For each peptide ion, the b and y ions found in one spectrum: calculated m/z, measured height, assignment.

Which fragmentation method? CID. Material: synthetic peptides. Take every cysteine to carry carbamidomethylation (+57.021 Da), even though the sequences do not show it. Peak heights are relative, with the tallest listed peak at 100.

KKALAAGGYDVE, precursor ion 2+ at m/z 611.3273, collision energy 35
> 247.129, 12% "y_2"
> 257.197, 3% "b_2"
> 320.711, 2% "b_7^2"
> 328.234, 2% "b_3"
> 362.156, 1% "y_3"
> 441.318, 9% "b_4"
> 488.267, 30% "b_10^2"
> 512.355, 16% "b_5"
> 525.219, 2% "y_4"
> 537.801, 100% "b_11^2"
> 547.280, 3% "y_11^2"
> 582.241, 2% "y_5"
> 583.393, 21% "b_6"
> 639.262, 4% "y_6"
> 640.414, 6% "b_7"
> 697.436, 4% "b_8"
> 710.299, 6% "y_7"
> 781.336, 6% "y_8"
> 860.499, 10% "b_9"
> 894.420, 2% "y_9"
> 965.457, 3% "y_10"
> 975.526, 38% "b_10"
> 1074.594, 13% "b_11"
> 1093.552, 5% "y_11"

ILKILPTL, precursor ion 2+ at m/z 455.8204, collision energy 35
> 132.102, 3% "y_1"
> 227.175, 24% "b_2"
> 233.150, 4% "y_2"
> 330.202, 100% "y_3"
> 339.749, 4% "b_6^2"
> 342.736, 2% "y_6^2"
> 355.270, 9% "b_3"
> 390.273, 25% "b_7^2"
> 399.278, 3% "y_7^2"
> 443.286, 8% "y_4"
> 468.354, 8% "b_4"
> 556.370, 6% "y_5"
> 581.438, 94% "b_5"
> 678.491, 5% "b_6"
> 684.465, 64% "y_6"
> 779.539, 21% "b_7"
> 797.549, 8% "y_7"

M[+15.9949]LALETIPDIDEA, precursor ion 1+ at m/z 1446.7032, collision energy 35
> 574.291, 3% "b_5"
> 659.288, 100% "y_6"
> 675.338, 8% "b_6"
> 772.372, 7% "y_7"
> 788.422, 51% "b_7"
> 873.420, 10% "y_8"
> 1000.502, 6% "b_9"
> 1002.463, 8% "y_9"
> 1113.586, 13% "b_10"
> 1115.547, 3% "y_10"
> 1228.613, 10% "b_11"
> 1357.656, 29% "b_12"

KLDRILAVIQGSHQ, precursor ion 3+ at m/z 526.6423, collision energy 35
> 214.598, 2% "y_4^2"
> 242.186, 7% "b_2"
> 278.627, 6% "y_5^2"
> 284.135, 12% "y_2"
> 313.703, 2% "b_5^2"
> 335.169, 19% "y_6^2"
> 357.213, 5% "b_3"
> 370.245, 9% "b_6^2"
> 371.167, 17% "y_3"
> 384.704, 5% "y_7^2"
> 405.763, 16% "b_7^2"
> 420.222, 7% "y_8^2"
> 428.189, 66% "y_4"
> 455.298, 54% "b_8^2"
> 476.764, 6% "y_9^2"
> 511.840, 58% "b_9^2"
> 513.314, 28% "b_4"
> 533.306, 2% "y_10^2"
> 556.247, 26% "y_5"
> 575.869, 36% "b_10^2"
> 604.380, 7% "b_11^2"
> 611.357, 11% "y_11^2"
> 626.398, 9% "b_5"
> 647.896, 9% "b_12^2"
> 669.331, 80% "y_6"
> 716.425, 71% "b_13^2"
> 725.412, 100% "y_13^2"
> 739.482, 8% "b_6"
> 768.400, 15% "y_7"
> 810.520, 17% "b_7"
> 839.437, 11% "y_8"
> 909.588, 24% "b_8"
> 952.521, 1% "y_9"
> 1022.672, 4% "b_9"

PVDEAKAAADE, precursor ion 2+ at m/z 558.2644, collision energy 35
> 197.128, 13% "b_2"
> 263.087, 11% "y_2"
> 312.155, 12% "b_3"
> 334.124, 4% "y_3"
> 356.187, 2% "b_7^2"
> 391.706, 2% "b_8^2"
> 405.162, 3% "y_4"
> 427.224, 8% "b_9^2"
> 441.198, 10% "b_4"
> 476.199, 10% "y_5"
> 484.738, 71% "b_10^2"
> 509.738, 20% "y_10^2"
> 512.235, 10% "b_5"
> 604.294, 12% "y_6"
> 640.330, 6% "b_6"
> 675.331, 22% "y_7"
> 711.367, 6% "b_7"
> 782.404, 17% "b_8"
> 804.373, 13% "y_8"
> 853.441, 21% "b_9"
> 919.400, 100% "y_9"
> 968.468, 14% "b_10"
> 1018.469, 11% "y_10"

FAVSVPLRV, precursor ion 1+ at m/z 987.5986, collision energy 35
> 318.181, 3% "b_3"
> 387.271, 42% "y_3"
> 405.213, 8% "b_4"
> 484.324, 47% "y_4"
> 504.282, 4% "b_5"
> 583.393, 22% "y_5"
> 601.334, 6% "b_6"
> 670.425, 14% "y_6"
> 769.493, 7% "y_7"
> 840.530, 7% "y_8"
> 870.520, 100% "b_8"

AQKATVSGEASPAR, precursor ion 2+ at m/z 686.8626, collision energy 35
> 200.103, 5% "b_2"
> 328.198, 8% "b_3"
> 343.209, 16% "y_3"
> 344.175, 2% "y_7^2"
> 399.235, 29% "b_4"
> 430.241, 21% "y_4"
> 472.246, 1% "b_10^2"
> 487.749, 12% "y_10^2"
> 500.283, 12% "b_5"
> 501.278, 54% "y_5"
> 515.762, 3% "b_11^2"
> 564.288, 4% "b_12^2"
> 587.315, 100% "y_12^2"
> 599.351, 33% "b_6"
> 630.321, 9% "y_6"
> 651.344, 9% "y_13^2"
> 743.405, 3% "b_8"
> 774.374, 98% "y_8"
> 872.447, 10% "b_9"
> 873.442, 44% "y_9"
> 943.484, 11% "b_10"
> 974.490, 85% "y_10"
> 1030.516, 12% "b_11"
> 1045.527, 84% "y_11"
> 1173.622, 18% "y_12"
> 1198.606, 2% "b_13"

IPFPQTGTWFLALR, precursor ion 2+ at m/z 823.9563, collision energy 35
> 288.203, 1% "y_2"
> 358.213, 8% "b_3"
> 359.240, 4% "y_3"
> 472.324, 4% "y_4"
> 583.324, 2% "b_5"
> 596.827, 2% "y_10^2"
> 619.393, 7% "y_5"
> 645.354, 100% "y_11^2"
> 684.372, 1% "b_6"
> 718.888, 57% "y_12^2"
> 767.414, 27% "y_13^2"
> 805.472, 8% "y_6"
> 906.520, 5% "y_7"
> 963.541, 22% "y_8"
> 1064.589, 31% "y_9"
> 1175.588, 4% "b_10"
> 1192.647, 9% "y_10"
> 1288.672, 2% "b_11"
> 1289.700, 79% "y_11"
> 1359.710, 2% "b_12"
> 1436.769, 19% "y_12"
> 1472.794, 1% "b_13"

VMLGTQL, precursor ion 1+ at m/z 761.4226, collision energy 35
> 231.116, 2% "b_2"
> 260.160, 10% "y_2"
> 344.200, 6% "b_3"
> 361.208, 10% "y_3"
> 401.222, 8% "b_4"
> 418.230, 10% "y_4"
> 502.269, 21% "b_5"
> 531.314, 100% "y_5"
> 630.328, 98% "b_6"
> 662.354, 9% "y_6"

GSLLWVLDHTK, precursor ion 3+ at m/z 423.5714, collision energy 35
> 145.061, 7% "b_2"
> 147.113, 4% "y_1"
> 193.113, 2% "y_3^2"
> 248.160, 2% "y_2"
> 250.627, 2% "y_4^2"
> 258.145, 8% "b_3"
> 307.169, 9% "y_5^2"
> 356.703, 7% "y_6^2"
> 371.229, 10% "b_4"
> 385.219, 2% "y_3"
> 449.743, 66% "y_7^2"
> 500.246, 8% "y_4"
> 506.285, 68% "y_8^2"
> 511.277, 1% "b_9^2"
> 557.308, 2% "b_5"
> 561.801, 4% "b_10^2"
> 562.827, 100% "y_9^2"
> 606.343, 2% "y_10^2"
> 613.330, 13% "y_5"
> 712.399, 3% "y_6"